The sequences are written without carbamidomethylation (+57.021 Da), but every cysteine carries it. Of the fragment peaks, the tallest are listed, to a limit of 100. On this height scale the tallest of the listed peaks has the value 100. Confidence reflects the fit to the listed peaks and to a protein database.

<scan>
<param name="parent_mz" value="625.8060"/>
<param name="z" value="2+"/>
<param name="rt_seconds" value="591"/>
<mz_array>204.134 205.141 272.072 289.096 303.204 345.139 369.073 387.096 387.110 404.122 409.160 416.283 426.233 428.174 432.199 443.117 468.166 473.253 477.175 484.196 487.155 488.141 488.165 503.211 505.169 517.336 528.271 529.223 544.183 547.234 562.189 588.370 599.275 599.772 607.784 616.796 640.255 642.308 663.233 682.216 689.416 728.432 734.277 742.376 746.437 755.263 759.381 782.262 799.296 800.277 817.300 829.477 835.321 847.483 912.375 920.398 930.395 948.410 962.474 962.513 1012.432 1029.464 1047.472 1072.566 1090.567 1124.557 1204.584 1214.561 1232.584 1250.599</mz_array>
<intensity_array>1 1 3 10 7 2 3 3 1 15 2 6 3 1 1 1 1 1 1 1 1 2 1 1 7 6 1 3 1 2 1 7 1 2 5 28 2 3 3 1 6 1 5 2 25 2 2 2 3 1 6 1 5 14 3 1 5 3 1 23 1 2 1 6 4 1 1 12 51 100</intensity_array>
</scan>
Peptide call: CQDTGTATIVGK, probability 99%
Modifications: only the fixed ones
Precursor error: +0.2 ppm
Explained intensity: 72%
Cleavages seen: 10 of 11
Source protein: Fumarate hydratase class I (Amuc_2144, B2UPS4)
Protein positions: 105-116
Order taken from the database: G11-K12
Peak annotations: 204.134 y(2), 272.072 b(2)-NH3, 289.096 b(2), 303.204 y(3), 345.139 int. QDT, 387.096 b(3)-NH3, 404.122 b(3), 416.283 y(4), 473.253 y(10)-NH3²⁺, 477.175 a(4), 487.155 b(4)-H2O, 488.141 b(4)-NH3, 505.169 b(4), 517.336 y(5), 544.183 b(5)-H2O, 562.189 b(5), 588.370 y(6), 616.796 precursor-H2O²⁺, 663.233 b(6), 689.416 y(7), 728.432 y(8)-H2O, 734.277 b(7), 746.437 y(8), 817.300 b(8)-H2O, 829.477 y(9)-H2O, 835.321 b(8), 847.483 y(9), 930.395 b(9)-H2O, 948.410 b(9), 962.513 y(10), 1029.464 b(10)-H2O, 1047.472 b(10), 1072.566 y(11)-H2O, 1090.567 y(11), 1250.599 precursor

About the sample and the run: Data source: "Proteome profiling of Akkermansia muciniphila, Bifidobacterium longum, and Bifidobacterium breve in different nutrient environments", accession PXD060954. The sample was obtained from Akkermansia muciniphila ATCC BAA-835. Recorded for this sample: strain: ATCC BAA-835; treatment: monoculture; medium: BHI base medium; material: cell pellet; time: 24 h. Proteins were proteolysed with trypsin. MS used: timsTOF Pro.